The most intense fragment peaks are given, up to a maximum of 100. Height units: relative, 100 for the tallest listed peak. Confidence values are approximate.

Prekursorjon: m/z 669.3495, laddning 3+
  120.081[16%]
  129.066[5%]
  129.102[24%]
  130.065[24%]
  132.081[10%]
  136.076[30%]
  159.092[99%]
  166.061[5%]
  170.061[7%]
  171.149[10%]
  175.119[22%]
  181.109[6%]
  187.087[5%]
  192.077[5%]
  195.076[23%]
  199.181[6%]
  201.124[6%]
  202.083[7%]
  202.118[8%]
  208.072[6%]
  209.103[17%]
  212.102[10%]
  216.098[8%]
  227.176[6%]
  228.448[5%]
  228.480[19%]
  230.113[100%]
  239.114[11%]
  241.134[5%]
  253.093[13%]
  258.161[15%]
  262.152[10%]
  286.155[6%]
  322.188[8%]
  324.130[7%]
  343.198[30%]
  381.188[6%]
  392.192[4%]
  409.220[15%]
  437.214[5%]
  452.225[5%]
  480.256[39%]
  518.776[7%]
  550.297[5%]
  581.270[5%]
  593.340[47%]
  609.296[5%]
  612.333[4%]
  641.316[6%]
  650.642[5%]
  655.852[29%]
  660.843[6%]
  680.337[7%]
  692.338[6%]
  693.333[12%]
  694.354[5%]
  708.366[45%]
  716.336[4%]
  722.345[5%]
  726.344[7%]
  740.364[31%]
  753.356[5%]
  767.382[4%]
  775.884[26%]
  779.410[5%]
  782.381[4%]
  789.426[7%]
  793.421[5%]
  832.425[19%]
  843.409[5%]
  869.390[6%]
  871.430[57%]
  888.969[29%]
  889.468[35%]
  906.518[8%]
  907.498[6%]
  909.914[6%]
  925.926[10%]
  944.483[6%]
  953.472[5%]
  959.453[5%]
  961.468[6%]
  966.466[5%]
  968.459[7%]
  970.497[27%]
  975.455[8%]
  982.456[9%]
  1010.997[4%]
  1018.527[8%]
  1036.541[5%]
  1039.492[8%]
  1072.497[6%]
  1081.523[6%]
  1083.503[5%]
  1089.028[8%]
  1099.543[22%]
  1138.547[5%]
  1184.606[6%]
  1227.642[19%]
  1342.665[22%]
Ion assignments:
m/z 120.081: immonium F
m/z 136.076: immonium Y
m/z 175.119: y1
m/z 181.109: internal AH-CO
m/z 199.181: internal LI-CO
m/z 202.118: a2
m/z 209.103: internal AH
m/z 212.102: b2-H2O
m/z 227.176: internal LI
m/z 230.113: b2
m/z 253.093: internal HD
m/z 262.152: y2
m/z 322.188: internal IAH
m/z 324.130: internal AHD
m/z 343.198: b3
m/z 381.188: internal HDK
m/z 392.192: y3-NH3
m/z 409.220: y3
m/z 437.214: internal IAHD
m/z 452.225: internal AHDK
m/z 480.256: y4
m/z 518.776: b9++
m/z 593.340: y5
m/z 708.366: y6
m/z 740.364: y12++
m/z 775.884: y13++
m/z 779.410: b7
m/z 832.425: y14++
m/z 871.430: y7
m/z 888.969: y15++
m/z 889.468: y15++ isotope
m/z 907.498: b8
m/z 944.483: y16-NH3++
m/z 953.472: y8-NH3
m/z 970.497: y8
m/z 1018.527: b9-H2O
m/z 1036.541: b9
m/z 1081.523: y9-H2O
m/z 1099.543: y9
m/z 1227.642: y10
m/z 1342.665: y11
Ranking:
1. TQLIAHDKEVYDIAFSR [99%]
Modifications: none
Chemical formula: C90H140N24O28
Monoisotopic mass: 2005.0269 Da
Precursor error: -0.1 ppm
Bond coverage: 15 of 16
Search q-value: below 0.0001
Taxon: Homo sapiens
Observed mass: 2005.027 Da

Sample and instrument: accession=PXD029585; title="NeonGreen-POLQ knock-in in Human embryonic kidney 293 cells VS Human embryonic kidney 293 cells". The sample derives from Homo sapiens. The sample: strain: HEK-293T; material: nuclear extract; extract: mNeonGreen-Trap immunoprecipitation. Cleavage enzyme: trypsin. Note that the data were acquired on Orbitrap Exploris 480 with HCD fragmentation.